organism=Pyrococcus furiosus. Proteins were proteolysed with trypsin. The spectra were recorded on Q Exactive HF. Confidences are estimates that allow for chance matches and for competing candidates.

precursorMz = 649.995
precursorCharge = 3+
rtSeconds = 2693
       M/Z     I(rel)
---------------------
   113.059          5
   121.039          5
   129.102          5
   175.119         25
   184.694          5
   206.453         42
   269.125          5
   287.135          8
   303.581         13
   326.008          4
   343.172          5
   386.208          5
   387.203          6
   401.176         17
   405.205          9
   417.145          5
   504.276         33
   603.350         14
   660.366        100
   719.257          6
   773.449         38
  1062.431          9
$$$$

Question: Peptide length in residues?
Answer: A total of 19 residues.

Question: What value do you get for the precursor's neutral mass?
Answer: Computed: 1946.963 Da. Method: (m/z − 1.00728) × 3.

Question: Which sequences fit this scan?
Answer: {"AGSAVVM[+15.9949]EGDEILGVVTER": "99%"}

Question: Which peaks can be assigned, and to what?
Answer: y1 (175.119), y3 (405.205), y4 (504.276), y5 (603.350), y6 (660.366), y7 (773.449), b4 (287.135), b11 (1062.431), y3-H2O (387.203), b4-H2O (269.125)

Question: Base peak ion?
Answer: m/z 660.366 corresponds to y6, i.e. the last 6 residues (GVVTER), charge 1+.

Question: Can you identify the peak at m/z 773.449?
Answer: It is y7 at m/z 773.449: the last 7 residues (LGVVTER), charge 1+.

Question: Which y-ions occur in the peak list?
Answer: y1, y3, y4, y5, y6 and y7.